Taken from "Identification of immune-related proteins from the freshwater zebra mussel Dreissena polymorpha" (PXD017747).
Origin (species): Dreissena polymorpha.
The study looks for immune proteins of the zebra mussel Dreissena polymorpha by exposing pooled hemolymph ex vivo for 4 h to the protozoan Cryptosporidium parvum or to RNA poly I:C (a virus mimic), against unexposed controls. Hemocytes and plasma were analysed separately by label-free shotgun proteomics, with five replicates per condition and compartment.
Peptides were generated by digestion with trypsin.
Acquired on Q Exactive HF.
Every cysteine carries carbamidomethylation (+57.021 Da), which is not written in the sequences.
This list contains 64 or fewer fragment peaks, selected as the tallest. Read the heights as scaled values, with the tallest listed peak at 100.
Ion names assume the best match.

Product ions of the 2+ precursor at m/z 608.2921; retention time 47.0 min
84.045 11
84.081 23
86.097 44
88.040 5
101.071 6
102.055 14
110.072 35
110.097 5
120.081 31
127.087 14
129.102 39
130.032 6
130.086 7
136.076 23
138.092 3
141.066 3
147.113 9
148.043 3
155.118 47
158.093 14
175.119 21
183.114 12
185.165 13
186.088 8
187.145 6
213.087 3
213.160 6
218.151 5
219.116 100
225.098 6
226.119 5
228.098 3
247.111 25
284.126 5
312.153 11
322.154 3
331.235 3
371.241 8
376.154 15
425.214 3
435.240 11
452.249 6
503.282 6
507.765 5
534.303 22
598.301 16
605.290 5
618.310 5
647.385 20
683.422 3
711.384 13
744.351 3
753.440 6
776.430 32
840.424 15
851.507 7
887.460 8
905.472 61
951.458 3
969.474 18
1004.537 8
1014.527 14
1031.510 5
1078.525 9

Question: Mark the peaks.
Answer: 84.045 is E-H2O immonium; 86.097 is L/I immonium; 102.055 is E immonium; 136.076 is Y immonium; 158.093 is y1-NH3+; 175.119 is y1+; 183.114 is b2-CH4SO+; 219.116 is a2+; 247.111 is b2+; 312.153 is b3-CH4SO+; 322.154 is y2+; 371.241 is y3-CH4SO+; 376.154 is b3+; 435.240 is y3+; 534.303 is y4-CH4SO+; 598.301 is y4+; 647.385 is y5-CH4SO+; 711.384 is y5+; 776.430 is y6-CH4SO+; 840.424 is y6+; 905.472 is y7-CH4SO+; 951.458 is y7-H2O+; 969.474 is y7+; 1004.537 is y8-CH4SO+

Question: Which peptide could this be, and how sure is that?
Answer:
  M(+15.99)VEEIYLM(+15.99)R	99%